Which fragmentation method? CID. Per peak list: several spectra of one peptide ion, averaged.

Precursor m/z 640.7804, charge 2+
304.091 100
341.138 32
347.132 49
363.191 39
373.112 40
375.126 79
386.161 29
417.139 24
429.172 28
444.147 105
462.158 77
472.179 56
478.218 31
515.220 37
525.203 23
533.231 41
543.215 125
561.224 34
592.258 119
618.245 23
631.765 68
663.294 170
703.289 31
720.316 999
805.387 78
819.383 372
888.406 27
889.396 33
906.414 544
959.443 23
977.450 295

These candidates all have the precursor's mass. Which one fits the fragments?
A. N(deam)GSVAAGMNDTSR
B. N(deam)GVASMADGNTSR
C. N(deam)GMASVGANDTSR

C, which is N(deam)GMASVGANDTSR.

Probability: 0.99
Peaks accounted for: 363.191 [y3]; 478.218 [y4]; 592.258 [y5]; 663.294 [y6]; 720.316 [y7]; 819.383 [y8]; 906.414 [y9]; 977.450 [y10]; 304.091 [b3]; 375.126 [b4]; 462.158 [b5]; 561.224 [b6]; 618.245 [b7]; 703.289 [y7-NH3]; 888.406 [y9-H2O]; 959.443 [y10-H2O]; 444.147 [b5-H2O]; 543.215 [b6-H2O]; 347.132 [a4]; 533.231 [a6]; 631.765 [precursor-H2O++]